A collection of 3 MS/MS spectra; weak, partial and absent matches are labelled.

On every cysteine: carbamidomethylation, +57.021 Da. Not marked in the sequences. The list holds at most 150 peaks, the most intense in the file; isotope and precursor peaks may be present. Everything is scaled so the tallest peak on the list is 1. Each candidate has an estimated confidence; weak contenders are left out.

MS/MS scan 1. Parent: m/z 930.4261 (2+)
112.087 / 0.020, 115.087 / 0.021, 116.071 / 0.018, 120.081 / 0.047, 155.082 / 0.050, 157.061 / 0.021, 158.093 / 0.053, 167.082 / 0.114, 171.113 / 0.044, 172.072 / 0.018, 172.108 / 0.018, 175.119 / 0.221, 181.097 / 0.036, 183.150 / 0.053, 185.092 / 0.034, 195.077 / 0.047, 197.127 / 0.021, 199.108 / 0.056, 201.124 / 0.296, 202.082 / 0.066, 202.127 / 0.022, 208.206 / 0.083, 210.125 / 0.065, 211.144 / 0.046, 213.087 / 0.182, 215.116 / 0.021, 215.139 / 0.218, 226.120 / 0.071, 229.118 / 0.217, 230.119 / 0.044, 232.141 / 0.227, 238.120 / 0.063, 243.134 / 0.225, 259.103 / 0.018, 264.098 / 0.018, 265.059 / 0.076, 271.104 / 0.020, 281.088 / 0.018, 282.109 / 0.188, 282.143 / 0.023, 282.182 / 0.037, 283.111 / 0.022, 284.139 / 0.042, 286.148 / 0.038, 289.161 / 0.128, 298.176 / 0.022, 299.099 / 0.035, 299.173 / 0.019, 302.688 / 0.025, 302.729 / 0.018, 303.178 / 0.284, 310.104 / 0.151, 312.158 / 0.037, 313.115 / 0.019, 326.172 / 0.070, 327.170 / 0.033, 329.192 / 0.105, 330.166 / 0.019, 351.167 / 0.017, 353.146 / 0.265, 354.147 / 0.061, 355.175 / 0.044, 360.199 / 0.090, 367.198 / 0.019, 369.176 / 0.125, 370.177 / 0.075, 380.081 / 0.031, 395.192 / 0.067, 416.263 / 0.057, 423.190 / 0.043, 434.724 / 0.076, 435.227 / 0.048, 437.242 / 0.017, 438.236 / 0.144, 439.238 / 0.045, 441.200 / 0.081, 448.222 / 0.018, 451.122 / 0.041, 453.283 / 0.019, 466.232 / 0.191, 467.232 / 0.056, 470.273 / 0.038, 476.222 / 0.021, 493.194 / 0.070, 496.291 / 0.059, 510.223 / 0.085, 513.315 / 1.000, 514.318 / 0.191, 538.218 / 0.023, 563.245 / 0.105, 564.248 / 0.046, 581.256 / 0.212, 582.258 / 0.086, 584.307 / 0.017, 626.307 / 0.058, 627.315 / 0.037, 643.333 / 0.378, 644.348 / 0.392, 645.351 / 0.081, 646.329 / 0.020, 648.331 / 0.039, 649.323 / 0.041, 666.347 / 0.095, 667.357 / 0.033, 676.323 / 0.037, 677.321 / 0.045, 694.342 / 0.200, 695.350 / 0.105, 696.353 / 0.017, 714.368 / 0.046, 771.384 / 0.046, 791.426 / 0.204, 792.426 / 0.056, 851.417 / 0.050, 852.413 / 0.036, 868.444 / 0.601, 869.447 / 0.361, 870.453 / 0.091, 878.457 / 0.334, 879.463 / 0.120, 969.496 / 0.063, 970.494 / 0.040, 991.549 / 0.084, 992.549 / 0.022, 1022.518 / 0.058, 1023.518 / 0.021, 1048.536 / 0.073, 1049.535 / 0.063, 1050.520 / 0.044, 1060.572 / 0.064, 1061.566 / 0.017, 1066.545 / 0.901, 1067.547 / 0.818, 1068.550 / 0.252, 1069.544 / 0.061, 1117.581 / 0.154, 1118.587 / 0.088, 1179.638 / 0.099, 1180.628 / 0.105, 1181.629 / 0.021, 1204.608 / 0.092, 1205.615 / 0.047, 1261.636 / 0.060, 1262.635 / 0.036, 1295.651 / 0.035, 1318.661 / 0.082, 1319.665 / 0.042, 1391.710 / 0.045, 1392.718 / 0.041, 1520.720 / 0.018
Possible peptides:
1. LESNGGSGS[Phospho]LSFMPIAGR	very high
Formula: C75H123N22O29PS; Calculated monoisotopic mass: 1858.8285 Da; Matched intensity: 29%; Bonds covered: 10 of 17; Taxon: Neurospora crassa
Fragment assignments: y1 = 175.12, y2 = 232.14, y3 = 303.18, y4 = 416.26, y5 = 513.32, y7 = 791.43, y8 = 878.46, y9 = 991.55, b2 = 243.13, b3 = 330.17, y1-NH3 = 158.09, y2-NH3 = 215.12, y3-NH3 = 286.15, y5-NH3 = 496.29, y10-H3PO4 = 1060.57, y11-H3PO4 = 1117.58, y12-H3PO4 = 1204.61, y13-H3PO4 = 1261.64, y14-H3PO4 = 1318.66, b3-H2O = 312.16, a2 = 215.14, int(GGS) = 202.08, int(SNG) = 259.10, int(PIA) = 282.18, Imm-R-NH3 = 112.09, Imm-F = 120.08, y5 13C = 514.32, y7 13C = 792.43, y8 13C = 879.46, y9 13C = 992.55, y10-H3PO4 13C = 1061.57, y11-H3PO4 13C = 1118.59, y12-H3PO4 13C = 1205.62, y13-H3PO4 13C = 1262.64, y14-H3PO4 13C = 1319.67

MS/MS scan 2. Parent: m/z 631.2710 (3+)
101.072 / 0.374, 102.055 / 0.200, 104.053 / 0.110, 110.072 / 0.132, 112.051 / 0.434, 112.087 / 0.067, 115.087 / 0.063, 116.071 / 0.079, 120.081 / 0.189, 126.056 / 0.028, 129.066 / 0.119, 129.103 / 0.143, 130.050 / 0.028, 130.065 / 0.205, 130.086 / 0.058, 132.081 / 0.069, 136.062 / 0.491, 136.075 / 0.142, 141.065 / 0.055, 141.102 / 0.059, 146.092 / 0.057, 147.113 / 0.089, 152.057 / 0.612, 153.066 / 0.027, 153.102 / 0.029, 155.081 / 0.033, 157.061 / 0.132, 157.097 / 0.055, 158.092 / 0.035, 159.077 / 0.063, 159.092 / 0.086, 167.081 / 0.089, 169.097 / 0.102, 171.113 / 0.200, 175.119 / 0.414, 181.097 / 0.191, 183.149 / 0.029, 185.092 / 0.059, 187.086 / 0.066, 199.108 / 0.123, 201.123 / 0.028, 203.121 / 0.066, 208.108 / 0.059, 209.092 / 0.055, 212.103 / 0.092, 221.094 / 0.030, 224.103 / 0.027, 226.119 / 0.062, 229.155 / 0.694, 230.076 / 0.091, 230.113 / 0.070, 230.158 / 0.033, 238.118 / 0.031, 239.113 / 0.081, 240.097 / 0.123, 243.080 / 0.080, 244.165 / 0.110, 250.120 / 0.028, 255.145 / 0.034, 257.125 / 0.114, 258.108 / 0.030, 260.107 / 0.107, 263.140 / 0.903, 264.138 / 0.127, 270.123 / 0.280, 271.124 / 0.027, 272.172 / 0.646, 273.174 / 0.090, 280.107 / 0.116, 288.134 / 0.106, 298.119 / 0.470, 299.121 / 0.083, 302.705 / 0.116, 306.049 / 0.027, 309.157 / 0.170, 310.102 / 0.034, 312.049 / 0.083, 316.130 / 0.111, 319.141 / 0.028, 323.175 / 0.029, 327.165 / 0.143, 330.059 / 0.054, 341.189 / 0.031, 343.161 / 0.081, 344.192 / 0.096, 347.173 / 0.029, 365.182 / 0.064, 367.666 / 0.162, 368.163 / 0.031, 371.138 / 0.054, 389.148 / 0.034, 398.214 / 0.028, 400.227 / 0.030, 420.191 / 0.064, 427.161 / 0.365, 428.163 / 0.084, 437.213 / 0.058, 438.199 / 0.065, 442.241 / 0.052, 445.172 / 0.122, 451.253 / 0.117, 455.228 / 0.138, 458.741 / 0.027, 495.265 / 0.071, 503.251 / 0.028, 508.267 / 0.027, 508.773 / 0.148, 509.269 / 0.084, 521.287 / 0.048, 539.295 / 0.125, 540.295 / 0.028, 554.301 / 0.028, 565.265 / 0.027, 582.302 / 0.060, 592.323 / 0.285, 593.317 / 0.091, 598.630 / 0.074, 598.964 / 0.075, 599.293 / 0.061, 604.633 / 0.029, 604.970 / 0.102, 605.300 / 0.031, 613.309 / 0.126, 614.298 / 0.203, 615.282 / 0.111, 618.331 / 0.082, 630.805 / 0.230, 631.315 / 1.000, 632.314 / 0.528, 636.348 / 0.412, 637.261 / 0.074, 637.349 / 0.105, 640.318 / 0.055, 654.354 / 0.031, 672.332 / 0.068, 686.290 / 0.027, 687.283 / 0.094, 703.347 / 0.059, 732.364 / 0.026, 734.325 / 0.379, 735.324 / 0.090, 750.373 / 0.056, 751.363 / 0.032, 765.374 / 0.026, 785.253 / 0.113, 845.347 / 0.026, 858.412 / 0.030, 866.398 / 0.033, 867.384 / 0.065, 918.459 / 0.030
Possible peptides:
1. EWEMQPTQQPPTS[Phospho]PR	moderate
2. EWEMQPTQQPPT[Phospho]SPR	very low
These differ only in where the modification sits.
Taxon: Neurospora crassa
Fragment assignments under the best match: y1 = 175.12, y2 = 272.17, y5^2 = 319.14, y6 = 734.33, y6^2 = 367.67, b2 = 316.13, b3 = 445.17, y1-NH3 = 158.09, y2-NH3 = 255.15, y4-H3PO4 = 442.24, y5-H3PO4 = 539.30, y6-H3PO4 = 636.35, b2-H2O = 298.12, b3-H2O = 427.16, a1 = 102.06, a2 = 288.13, int(QPT-H2O) = 309.16, int(QPT) = 327.17, int(EMQ-H2O) = 371.14, int(EMQ) = 389.15, int(QPTQ) = 455.23, Imm-Q = 101.07, Imm-M = 104.05, Imm-R-NH3 = 112.09, Imm-W = 159.09, y2 13C = 273.17, b2-H2O 13C = 299.12, b3-H2O 13C = 428.16, y5-H3PO4 13C = 540.30, y6-H3PO4 13C = 637.35, y6 13C = 735.32

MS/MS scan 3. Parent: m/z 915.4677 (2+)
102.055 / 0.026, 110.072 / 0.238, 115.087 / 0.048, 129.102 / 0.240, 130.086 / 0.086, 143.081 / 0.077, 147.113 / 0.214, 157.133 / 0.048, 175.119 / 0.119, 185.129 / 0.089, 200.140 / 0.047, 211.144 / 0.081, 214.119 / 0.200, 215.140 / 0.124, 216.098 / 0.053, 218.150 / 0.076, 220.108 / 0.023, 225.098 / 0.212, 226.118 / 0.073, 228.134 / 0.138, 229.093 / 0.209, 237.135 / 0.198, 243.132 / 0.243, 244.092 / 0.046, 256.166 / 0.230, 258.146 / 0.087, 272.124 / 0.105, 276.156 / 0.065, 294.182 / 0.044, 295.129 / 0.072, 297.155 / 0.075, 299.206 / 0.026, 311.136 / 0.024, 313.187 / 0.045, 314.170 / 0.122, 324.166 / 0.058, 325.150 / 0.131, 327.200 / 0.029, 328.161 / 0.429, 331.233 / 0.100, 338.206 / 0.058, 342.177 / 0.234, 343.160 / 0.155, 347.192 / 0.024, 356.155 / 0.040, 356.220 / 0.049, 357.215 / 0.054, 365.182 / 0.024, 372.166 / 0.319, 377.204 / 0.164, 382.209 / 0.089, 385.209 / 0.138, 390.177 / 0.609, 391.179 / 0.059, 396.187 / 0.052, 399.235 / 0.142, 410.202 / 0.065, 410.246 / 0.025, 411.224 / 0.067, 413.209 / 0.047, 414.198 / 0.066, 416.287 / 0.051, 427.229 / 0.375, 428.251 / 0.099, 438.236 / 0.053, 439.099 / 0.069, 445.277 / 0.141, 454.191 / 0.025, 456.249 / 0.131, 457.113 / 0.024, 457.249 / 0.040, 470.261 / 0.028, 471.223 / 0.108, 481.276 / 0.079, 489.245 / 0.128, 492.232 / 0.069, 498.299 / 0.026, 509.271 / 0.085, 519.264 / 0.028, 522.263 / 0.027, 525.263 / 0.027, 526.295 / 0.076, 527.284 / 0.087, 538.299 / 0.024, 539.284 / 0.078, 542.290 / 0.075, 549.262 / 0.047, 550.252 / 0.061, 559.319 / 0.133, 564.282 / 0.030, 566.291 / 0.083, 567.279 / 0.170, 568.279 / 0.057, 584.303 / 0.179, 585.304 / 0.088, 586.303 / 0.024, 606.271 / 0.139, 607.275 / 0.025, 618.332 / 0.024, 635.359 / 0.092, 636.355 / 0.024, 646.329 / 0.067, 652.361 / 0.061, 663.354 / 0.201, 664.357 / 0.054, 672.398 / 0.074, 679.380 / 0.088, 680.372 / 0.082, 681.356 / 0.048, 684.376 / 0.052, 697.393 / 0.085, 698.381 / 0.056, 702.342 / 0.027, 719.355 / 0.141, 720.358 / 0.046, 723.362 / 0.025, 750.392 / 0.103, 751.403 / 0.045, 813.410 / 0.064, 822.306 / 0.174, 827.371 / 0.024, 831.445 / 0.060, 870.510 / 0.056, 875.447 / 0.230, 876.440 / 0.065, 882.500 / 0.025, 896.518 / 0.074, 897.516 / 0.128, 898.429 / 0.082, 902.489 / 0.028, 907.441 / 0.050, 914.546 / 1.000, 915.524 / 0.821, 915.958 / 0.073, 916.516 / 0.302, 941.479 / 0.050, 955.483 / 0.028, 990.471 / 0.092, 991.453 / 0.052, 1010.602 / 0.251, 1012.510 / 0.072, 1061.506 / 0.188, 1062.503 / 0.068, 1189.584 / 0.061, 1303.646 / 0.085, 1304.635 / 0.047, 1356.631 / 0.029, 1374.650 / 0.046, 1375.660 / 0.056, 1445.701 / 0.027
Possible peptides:
1. AAIEAANKADGVLNDTEK	very high
Formula: C76H128N22O30; Calculated monoisotopic mass: 1828.9167 Da; Matched intensity: 23%; Bonds covered: 15 of 17; Taxon: Neurospora crassa
Fragment assignments: y1 = 147.11, y2 = 276.16, y3 = 377.20, y4 = 492.23, y5 = 606.27, y6 = 719.36, y8 = 875.45, y9 = 990.47, y10 = 1061.51, y12 = 1303.65, y14 = 1445.70, y14^2 = 723.36, b2 = 143.08, b3 = 256.17, b4 = 385.21, b5 = 456.25, b6 = 527.28, b10 = 955.48, b11 = 1012.51, y1-H2O = 129.10, y1-NH3 = 130.09, y2-H2O = 258.15, y6-NH3 = 702.34, y10-H2O^2 = 522.26, b5-H2O = 438.24, b6-H2O = 509.27, a2 = 115.09, a4 = 357.22, a5 = 428.25, int(ADG) = 244.09, int(EAA) = 272.12, int(AIE) = 314.17, int(LND) = 343.16, Imm-E = 102.06, b5 13C = 457.25, y5 13C = 607.28, y6 13C = 720.36, y10 13C = 1062.50

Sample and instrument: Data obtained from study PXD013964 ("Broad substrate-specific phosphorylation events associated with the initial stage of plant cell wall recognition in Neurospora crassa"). The sample material stems from Neurospora crassa. The study asks how Neurospora crassa changes protein phosphorylation in the first minutes after sensing plant cell wall-related sugars. Sucrose-grown wild-type mycelium was starved briefly, then shifted for 2 min to D-galacturonic acid plus L-rhamnose, D-glucose, D-xylose, cellobiose or glucomannodextrins, or kept for 1 h without carbon, with 4 biological replicates. Global proteome and IMAC-enriched phosphoproteome were measured label-free. Proteins were proteolysed with trypsin. Instrument: Q Exactive.